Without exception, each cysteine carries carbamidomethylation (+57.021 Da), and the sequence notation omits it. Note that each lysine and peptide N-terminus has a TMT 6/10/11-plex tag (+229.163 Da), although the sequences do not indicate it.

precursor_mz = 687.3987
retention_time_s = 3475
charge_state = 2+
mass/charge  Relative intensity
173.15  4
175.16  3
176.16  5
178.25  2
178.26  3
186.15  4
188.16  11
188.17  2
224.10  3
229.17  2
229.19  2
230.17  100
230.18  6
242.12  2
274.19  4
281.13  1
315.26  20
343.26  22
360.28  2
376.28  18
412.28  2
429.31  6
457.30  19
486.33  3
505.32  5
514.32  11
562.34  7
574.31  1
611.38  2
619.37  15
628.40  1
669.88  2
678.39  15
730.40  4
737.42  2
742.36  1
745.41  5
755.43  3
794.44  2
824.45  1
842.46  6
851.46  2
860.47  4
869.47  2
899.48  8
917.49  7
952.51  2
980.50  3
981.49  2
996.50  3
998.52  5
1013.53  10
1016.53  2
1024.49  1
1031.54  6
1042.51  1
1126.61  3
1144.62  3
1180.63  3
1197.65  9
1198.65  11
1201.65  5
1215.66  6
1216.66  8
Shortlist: {"LNGP[+15.9949]QGGEK": "70%"}
Precursor neutral mass: 1372.783 Da
Annotated peaks:
  230.17 tag ion
  343.26 b1
  315.26 a1
  457.30 b2
  376.28 y1
  678.39 prec-H2O(2+)
  619.37 y4
  514.32 b3
  1013.53 y8-H2O
  899.48 y7-H2O
  917.49 y7
  562.34 y3
  842.46 y6-H2O
  429.31 a2
  1031.54 y8
  998.52 b8
  505.32 y2
  860.47 y6
  730.40 y5-NH3
  486.33 a3
  755.43 b5
  980.50 b8-H2O
  737.42 b5-H2O
  794.44 b6-H2O
  242.12 int. P[+15.9949]Q
  869.47 b7
  851.46 b7-H2O
  981.49 b8-NH3

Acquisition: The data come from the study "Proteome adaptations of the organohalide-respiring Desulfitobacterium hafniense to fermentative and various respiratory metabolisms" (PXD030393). Species of origin: Desulfitobacterium hafniense DCB-2. Cell pellets sonicated, SDS-solubilised, FASP digestion with Lys-C/trypsin, TMT10plex labelling, pooled, OFF-Gel fractionation into 12 fractions; nano RP C18 LC on Orbitrap Fusion Lumos, top-speed DDA with HCD. Experimental condition: strain: DCB-2; material: cells; extract: OFF-Gel peptide fraction; fraction: 07. Cleavage enzyme: trypsin. Fragmentation: HCD; instrument: Orbitrap Fusion Lumos.